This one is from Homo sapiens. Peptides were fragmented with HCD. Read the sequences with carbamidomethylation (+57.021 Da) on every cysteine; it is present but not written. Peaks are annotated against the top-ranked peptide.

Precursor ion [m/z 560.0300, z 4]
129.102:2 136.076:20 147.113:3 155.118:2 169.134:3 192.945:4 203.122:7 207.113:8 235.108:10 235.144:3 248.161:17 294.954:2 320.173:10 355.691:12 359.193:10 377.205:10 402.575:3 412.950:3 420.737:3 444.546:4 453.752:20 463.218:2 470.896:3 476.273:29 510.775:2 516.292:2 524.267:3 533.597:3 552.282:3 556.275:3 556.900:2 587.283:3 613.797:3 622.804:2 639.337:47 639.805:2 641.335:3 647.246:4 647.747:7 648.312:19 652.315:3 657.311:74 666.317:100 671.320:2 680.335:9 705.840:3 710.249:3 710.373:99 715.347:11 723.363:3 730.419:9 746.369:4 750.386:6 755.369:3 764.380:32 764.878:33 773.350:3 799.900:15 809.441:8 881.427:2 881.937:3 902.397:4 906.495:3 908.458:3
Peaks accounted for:
b(13)^2+: 666.317
y(6): 710.373
b(13)-H2O^2+: 657.311
y(5): 639.337
b(15)^2+ isotope: 764.878
b(15)^2+: 764.380
y(4): 476.273
y(8)^2+: 453.752
Imm-Y: 136.076
y(2): 248.161
b(16)^2+: 799.900
y(6)^2+: 355.691
internal AY: 235.108
y(3): 377.205
y(5)^2+: 320.173
y(3)-H2O: 359.193
internal AY-CO: 207.113
y(7): 809.441
b(13)^3+: 444.546
y(1): 147.113
b(14)-H2O^2+: 705.840
b(17)^2+ isotope: 881.937
b(15)-H2O^2+: 755.369
y(8): 906.495
b(16)^3+: 533.597
b(12)-H2O^2+: 613.797
b(12)^2+: 622.804
b(6): 671.320
b(17)^2+: 881.427
internal AYVE: 463.218
y(1)-H2O: 129.102
Rank 1: ASLFHDSKPSSSSPVAYVETK [90%]
Formula: C99H153N25O34
Explained intensity: 80%
Bonds covered: 10 of 20
Species: Homo sapiens